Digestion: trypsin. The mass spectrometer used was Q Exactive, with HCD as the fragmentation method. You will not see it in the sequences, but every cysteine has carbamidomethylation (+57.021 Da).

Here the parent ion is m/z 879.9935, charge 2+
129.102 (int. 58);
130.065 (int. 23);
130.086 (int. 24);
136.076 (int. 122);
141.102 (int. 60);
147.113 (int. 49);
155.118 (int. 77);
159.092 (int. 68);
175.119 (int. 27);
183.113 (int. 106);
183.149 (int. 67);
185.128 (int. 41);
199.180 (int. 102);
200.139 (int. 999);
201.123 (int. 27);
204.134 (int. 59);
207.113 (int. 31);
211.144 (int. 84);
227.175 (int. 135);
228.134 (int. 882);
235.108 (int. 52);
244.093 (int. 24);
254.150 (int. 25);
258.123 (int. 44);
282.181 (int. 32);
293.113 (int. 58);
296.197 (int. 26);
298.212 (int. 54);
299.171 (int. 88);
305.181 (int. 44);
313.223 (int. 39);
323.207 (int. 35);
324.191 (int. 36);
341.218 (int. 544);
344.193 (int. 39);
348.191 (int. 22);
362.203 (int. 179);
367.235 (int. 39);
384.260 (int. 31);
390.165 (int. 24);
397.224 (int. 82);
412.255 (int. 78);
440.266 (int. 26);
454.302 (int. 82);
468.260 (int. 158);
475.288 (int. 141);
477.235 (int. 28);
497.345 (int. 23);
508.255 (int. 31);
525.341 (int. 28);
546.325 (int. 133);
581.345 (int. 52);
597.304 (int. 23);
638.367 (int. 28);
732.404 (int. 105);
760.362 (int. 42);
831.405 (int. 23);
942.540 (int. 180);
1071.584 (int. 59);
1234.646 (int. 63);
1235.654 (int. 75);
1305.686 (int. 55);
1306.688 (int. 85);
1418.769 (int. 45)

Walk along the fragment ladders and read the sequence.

Neutral mass 1757.972 Da (precursor m/z 879.9935, 2+).

y ions, from the C-terminus, starting at water plus a proton (19.018):
y1 147.113: +128.095 = K
y2 204.134: +57.021 = G
y3 305.181: +101.047 = T
y4 362.203: +57.022 = G
y5 475.288: +113.085 = L/I
y6 546.325: +71.037 = A
y7 732.404: +186.079 = W
y9 942.540: +210.136 = a gap that may be L/I + P (this step gives no order)
y10 1071.584: +129.044 = E
y11 1234.646: +163.062 = Y
y12 1305.686: +71.040 = A
y13 1418.769: +113.083 = L/I
Difference between MH+ and the last y ion: 340.21 = a gap, not read here

b series, reading in from the N-terminus, initial value a proton (1.007):
b2 228.134: +227.127 = a gap that may be A + R, or L/I + N, or Q + V (this step gives no order)
b3 341.218: +113.084 = L/I
b4 454.302: +113.084 = L/I
b5 525.341: +71.039 = A

Partial sequence: {227.127}LLAYE{210.136}WALGTGK. L stands for leucine or isoleucine, which have the same mass.

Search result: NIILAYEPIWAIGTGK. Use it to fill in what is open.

NI accounts for the 227.127 gap (calc. 227.127).
PI accounts for the 210.136 gap (calc. 210.137).
Total: 1757.972 Da calculated, 1757.972 Da from the precursor.

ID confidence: 99%
Ions assigned: 200.139 (a2), 228.134 (b2), 341.218 (b3), 942.540 (y9), 362.203 (y4), 468.260 (internal PIWA), 475.288 (y5), 227.175 (internal II), 546.325 (y6), 136.076 (imm(Y)), 732.404 (y7), 199.180 (internal II-CO), 1306.688 (y12 iso1), 211.144 (internal PI), 454.302 (b4), 397.224 (internal PIW), 1235.654 (y11 iso1), 159.092 (imm(W)), 183.149 (internal PI-CO), 1234.646 (y11), 204.134 (y2), 1071.584 (y10), 129.102 (y1-H2O), 293.113 (internal YE), 1305.686 (y12), 298.212 (internal ILA), 581.345 (internal PIWAI), 235.108 (internal AY), 147.113 (y1), 1418.769 (y13), 305.181 (y3), 258.123 (internal WA), 185.128 (internal LA), 344.193 (y4-H2O), 313.223 (a3), 324.191 (b3-NH3), 323.207 (b3-H2O), 207.113 (internal AY-CO), 477.235 (internal LAYE), 525.341 (b5), 638.367 (internal PIWAIG), 390.165 (internal YEP), 130.086 (y1-NH3), 497.345 (a5), 348.191 (internal LAY)